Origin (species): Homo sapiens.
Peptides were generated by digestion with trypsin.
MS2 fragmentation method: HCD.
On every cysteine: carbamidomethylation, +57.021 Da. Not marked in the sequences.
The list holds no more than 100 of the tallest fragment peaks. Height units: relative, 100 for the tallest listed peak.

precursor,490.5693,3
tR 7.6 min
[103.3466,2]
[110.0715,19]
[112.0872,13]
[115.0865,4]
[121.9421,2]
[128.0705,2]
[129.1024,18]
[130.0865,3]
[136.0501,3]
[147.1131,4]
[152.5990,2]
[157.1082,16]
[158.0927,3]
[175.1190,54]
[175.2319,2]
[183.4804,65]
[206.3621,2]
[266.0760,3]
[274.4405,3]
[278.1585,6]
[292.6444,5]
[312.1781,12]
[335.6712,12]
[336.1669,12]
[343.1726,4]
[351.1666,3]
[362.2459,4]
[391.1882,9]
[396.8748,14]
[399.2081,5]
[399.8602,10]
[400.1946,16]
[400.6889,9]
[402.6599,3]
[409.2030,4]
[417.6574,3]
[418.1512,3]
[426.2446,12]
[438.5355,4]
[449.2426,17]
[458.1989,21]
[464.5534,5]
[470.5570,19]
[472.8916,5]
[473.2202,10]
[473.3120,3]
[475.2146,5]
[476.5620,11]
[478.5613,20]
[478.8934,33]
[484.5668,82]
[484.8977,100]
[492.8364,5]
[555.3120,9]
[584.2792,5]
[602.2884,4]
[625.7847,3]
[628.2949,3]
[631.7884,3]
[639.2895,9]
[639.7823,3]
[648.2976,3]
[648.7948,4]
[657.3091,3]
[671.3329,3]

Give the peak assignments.
immonium H = 110.0715, immonium R-NH3 = 112.0872, y1-H2O = 157.1082, y1-NH3 = 158.0927, y1 = 175.1190, y4++ = 278.1585, y2 = 312.1781, y5++ = 335.6712, b6++ = 336.1669, b3 = 343.1726, y6-H2O++ = 391.1882, y3 = 399.2081, b4 = 400.1946, b7++ = 400.6889, y11+++ = 438.5355, b8++ = 458.1989, p-H2O+++ = 484.5668, p-NH3+++ = 484.8977, y4 = 555.3120, b11-H2O++ = 639.2895, b11-NH3++ = 639.7823, b11++ = 648.2976, y11-NH3++ = 648.7948, y11++ = 657.3091, b6 = 671.3329

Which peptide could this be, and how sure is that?
RGEGRDEDRSHR
ID confidence: 0.99
Lower-ranked matches: none in contention